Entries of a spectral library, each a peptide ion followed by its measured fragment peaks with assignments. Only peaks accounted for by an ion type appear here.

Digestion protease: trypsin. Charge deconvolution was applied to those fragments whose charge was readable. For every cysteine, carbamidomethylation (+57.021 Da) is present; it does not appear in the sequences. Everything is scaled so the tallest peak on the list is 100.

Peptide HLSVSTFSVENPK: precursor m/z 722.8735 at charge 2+
[1201.576, 14] b11
[1194.600, 96] y11
[1008.505, 20] y9
[358.207, 19] y3
[251.149, 100] b2
[244.165, 43] y2
[223.155, 83] a2
[147.113, 39] y1
[130.086, 24] y1-NH3
[129.102, 49] y1-H2O
[120.081, 18] Imm-F
[110.071, 85] Imm-H
[102.055, 16] Imm-E
Certainty: 99%

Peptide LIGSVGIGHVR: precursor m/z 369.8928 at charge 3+
[881.495, 16] y9
[863.488, 4] y9-H2O
[824.471, 6] y8
[737.441, 23] y7
[638.374, 100] y6
[621.347, 3] y6-NH3
[581.353, 19] y5
[468.268, 51] y4
[451.242, 2] y4-NH3
[411.246, 5] y3
[301.151, 7] int. GSVG
[274.188, 4] y2
[244.130, 2] int. GSV
[234.638, 3] y4 2+
[227.176, 4] b2
[226.119, 8] int. GSV-H2O
[206.128, 2] y3 2+
[199.180, 44] a2
[195.089, 2] int. GH
[175.119, 15] y1
[171.113, 6] int. IG
[145.061, 5] int. GS
[143.118, 6] int. IG-CO
[117.066, 3] int. GS-CO
[110.072, 3] Imm-H
Certainty: 99%